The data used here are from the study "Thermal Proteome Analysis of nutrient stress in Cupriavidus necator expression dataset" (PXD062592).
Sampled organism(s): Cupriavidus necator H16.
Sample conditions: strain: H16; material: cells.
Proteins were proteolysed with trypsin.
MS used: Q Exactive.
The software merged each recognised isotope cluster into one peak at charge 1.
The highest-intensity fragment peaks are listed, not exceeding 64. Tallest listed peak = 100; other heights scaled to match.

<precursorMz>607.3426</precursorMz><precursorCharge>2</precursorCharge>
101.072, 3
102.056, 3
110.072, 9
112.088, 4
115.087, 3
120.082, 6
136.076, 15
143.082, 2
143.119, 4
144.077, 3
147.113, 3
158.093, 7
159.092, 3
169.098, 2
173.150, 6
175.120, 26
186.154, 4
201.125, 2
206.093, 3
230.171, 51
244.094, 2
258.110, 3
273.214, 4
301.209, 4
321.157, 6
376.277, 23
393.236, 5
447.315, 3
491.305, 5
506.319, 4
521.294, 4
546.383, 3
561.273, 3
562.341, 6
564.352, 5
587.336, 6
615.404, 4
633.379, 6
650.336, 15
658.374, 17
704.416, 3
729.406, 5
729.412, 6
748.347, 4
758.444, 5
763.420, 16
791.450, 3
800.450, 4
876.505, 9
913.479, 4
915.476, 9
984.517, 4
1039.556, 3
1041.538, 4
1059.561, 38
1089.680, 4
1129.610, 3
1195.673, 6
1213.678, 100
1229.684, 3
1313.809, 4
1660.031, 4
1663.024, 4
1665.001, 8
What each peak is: E immonium at 102.056; R-NH3 immonium at 112.088; Y immonium at 136.076; y1-NH3 at 158.093; y1 at 175.120; cleaved tag at 230.171; a1 at 273.214; b1 at 301.209; y2-NH3 at 321.157; b3 at 521.294; y4 at 564.352; b4 at 650.336; b5 at 763.420; b6 at 876.505; y7 at 913.479; p at 1213.678
Possible identities: {"(tmt)-AGYELLYR": "99%"}
Monoisotopic mass: 1212.6706 Da; Cleavages seen: 6 of 7; Organism: Cupriavidus necator; Cleavage: one end was not made by the enzyme; Order not fixed by the main ion series: G2-Y3